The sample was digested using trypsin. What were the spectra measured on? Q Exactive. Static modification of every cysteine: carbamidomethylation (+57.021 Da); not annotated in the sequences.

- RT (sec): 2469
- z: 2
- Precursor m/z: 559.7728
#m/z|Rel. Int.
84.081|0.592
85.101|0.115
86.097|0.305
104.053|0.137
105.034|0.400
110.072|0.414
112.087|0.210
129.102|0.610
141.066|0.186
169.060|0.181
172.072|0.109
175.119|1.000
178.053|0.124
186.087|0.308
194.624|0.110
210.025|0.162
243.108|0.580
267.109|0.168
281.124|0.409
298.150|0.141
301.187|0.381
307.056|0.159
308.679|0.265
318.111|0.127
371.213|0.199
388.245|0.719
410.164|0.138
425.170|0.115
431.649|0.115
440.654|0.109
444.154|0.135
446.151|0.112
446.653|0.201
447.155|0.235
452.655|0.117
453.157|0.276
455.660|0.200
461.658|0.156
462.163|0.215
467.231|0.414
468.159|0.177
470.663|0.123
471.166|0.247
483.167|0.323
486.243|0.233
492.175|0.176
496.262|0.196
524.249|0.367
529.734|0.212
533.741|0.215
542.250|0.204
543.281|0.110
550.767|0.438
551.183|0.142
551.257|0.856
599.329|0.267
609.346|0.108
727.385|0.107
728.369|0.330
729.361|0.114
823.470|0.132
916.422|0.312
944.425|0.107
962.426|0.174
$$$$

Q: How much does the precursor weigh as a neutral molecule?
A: Computed: 1117.531 Da. Method: (m/z − 1.00728) × 2.

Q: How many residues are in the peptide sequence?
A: The peptide has 10 residues.

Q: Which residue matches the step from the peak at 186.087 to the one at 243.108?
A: The observed gap, 57.021, agrees with the residue mass of glycine (G), 57.021.

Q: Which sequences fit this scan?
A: ANGMELDGRR
Certainty: almost certain

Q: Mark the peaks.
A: 86.097 (imm. L/I) | 104.053 (imm. M) | 112.087 (imm. R-NH3) | 169.060 (b2-NH3) | 172.072 (int. NG) | 175.119 (y1) | 186.087 (b2) | 243.108 (b3) | 308.679 (y5²⁺) | 318.111 (int. GME) | 371.213 (y3-NH3) | 388.245 (y3) | 467.231 (y8²⁺) | 486.243 (y4-NH3) | 524.249 (y9²⁺) | 550.767 (precursor-H2O²⁺) | 551.257 (precursor-NH3²⁺) | 599.329 (y5-NH3) | 727.385 (y6-H2O) | 728.369 (y6-NH3) | 916.422 (y8-NH3) | 944.425 (b9)

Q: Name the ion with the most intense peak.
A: Peak m/z 175.119 -> y1: the last residue (R), charge 1+.

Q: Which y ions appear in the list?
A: y1, y3, y5, y8 and y9.

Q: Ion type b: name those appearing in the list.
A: b2, b3 and b9.

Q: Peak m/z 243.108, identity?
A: Ion: b3. m/z: 243.108. Corresponds to the first 3 residues (ANG), charge 1+.